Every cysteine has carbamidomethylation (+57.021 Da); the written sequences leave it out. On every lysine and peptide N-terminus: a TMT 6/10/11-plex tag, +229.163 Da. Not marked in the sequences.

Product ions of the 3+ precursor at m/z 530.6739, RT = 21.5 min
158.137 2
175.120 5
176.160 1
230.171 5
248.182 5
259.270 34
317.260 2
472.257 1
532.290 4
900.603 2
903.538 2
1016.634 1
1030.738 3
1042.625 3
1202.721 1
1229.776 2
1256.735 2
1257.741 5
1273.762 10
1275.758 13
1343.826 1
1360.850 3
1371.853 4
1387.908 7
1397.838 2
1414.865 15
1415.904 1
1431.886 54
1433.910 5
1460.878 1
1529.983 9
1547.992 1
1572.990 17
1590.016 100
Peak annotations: y1 +R 175.120, y4 +PPY 532.290, b6 1415.904, y6-NH3 1229.776, a3 1030.738, a6 1387.908, precursor 1590.016, tag ion 230.171
Best candidate: NKKPPYR
Probability correct: 90%
Modifications: only the fixed ones; Share of listed intensity explained: 40%; Cleavages seen: 2 of 6; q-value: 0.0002; Source protein: Probable endonuclease 4 (nfo, P54476); Order not fixed by the main ion series: N1-K3, P4-Y6

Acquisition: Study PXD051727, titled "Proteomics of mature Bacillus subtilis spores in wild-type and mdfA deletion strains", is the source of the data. Sample source (organism): Bacillus subtilis PY79. Sample details: strain: PY79; material: mature spores; extract: high pH reversed-phase peptide fraction; fraction: 8. For digestion, trypsin was used. The peptides were measured on Orbitrap Fusion.